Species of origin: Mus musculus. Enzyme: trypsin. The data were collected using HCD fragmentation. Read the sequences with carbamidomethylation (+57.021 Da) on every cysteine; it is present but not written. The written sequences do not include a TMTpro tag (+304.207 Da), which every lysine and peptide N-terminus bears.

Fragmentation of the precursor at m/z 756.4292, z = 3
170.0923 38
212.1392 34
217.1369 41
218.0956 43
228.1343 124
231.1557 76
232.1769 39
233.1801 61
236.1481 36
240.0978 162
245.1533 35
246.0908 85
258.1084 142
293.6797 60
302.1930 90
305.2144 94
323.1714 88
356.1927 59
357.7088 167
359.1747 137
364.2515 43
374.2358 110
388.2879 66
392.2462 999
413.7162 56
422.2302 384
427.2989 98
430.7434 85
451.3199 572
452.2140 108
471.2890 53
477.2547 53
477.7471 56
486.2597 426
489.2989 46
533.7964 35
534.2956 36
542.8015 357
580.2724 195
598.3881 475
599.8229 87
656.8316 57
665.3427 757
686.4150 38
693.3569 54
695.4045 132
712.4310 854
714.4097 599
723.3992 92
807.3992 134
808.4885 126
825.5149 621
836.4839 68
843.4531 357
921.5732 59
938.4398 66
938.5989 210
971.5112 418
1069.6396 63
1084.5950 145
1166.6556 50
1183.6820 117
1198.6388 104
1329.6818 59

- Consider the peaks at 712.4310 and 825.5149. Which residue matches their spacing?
  The step is 113.0839; leucine or isoleucine (L/I) has residue mass 113.0841 and matches it.

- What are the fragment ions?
  451.3199 is y1; 598.3881 is y2; 712.4310 is y3; 825.5149 is y4; 938.5989 is y5; 1069.6396 is y6; 1183.6820 is y7; 392.2462 is b1; 489.2989 is b2; 714.4097 is b4; 843.4531 is b5; 971.5112 is b6; 1084.5950 is b7; 1198.6388 is b8; 1329.6818 is b9; 695.4045 is y3-NH3; 808.4885 is y4-NH3; 921.5732 is y5-NH3; 1166.6556 is y7-NH3; 471.2890 is b2-H2O; 364.2515 is a1; 686.4150 is a4; 218.0956 is int NM-CO; 228.1343 is int IN; 240.0978 is int QE-H2O; 246.0908 is int NM; 258.1084 is int QE; 323.1714 is int PPQ; 356.1927 is int QIN; 359.1747 is int INM; 452.2140 is int PPQE; 580.2724 is int PPQEQ; 693.3569 is int PPQEQI; 305.2144 is cleaved tag

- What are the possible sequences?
  SPPQEQINMLLNFK, 0.99